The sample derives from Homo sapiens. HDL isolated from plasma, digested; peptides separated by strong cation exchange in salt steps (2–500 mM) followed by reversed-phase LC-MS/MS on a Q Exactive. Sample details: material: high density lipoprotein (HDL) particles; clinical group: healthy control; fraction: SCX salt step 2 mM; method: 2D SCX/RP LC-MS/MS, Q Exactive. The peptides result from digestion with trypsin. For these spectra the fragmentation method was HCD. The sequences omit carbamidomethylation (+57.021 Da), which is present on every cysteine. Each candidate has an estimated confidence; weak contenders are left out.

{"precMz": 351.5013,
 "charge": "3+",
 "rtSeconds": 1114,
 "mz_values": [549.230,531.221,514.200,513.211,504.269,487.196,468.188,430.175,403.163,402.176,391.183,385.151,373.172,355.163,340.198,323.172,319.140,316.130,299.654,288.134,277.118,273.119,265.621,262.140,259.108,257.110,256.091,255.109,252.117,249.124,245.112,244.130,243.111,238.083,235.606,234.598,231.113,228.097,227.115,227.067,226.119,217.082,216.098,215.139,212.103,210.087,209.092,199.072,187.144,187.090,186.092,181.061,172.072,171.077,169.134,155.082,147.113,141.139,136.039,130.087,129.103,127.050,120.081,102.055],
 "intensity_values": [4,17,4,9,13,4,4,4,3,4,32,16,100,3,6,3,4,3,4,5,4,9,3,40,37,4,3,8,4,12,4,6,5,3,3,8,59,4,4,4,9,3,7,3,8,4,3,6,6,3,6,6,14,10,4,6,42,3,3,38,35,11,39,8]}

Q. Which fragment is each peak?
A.
147.11,y1
262.14,y2
391.18,y3
504.27,y4
277.12,b2
549.23,b5
129.10,y1-H2O
130.09,y1-NH3
244.13,y2-H2O
245.11,y2-NH3
373.17,y3-H2O
187.09,y3-H2O^2+
259.11,b2-H2O
316.13,b3-H2O
430.18,b4-H2O
531.22,b5-H2O
102.06,a1
249.12,a2
172.07,int(GN)
187.14,int(TL-CO)
215.14,int(TL)
216.10,int(NT)
255.11,int(GNT-H2O)
273.12,int(GNT)
319.14,int(FGN)
120.08,imm(F)

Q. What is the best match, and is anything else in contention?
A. EFGNTLEDK
Match confidence: 99%

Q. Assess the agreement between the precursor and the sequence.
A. The calculated m/z is 351.5013, so the error is -0.1 ppm.

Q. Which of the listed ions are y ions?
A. y1, y2, y3 and y4.

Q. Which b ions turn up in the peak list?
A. b2 and b5.

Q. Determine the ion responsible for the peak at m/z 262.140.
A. What appears at m/z 262.140 is y2, namely the last 2 residues (DK), charge 1+.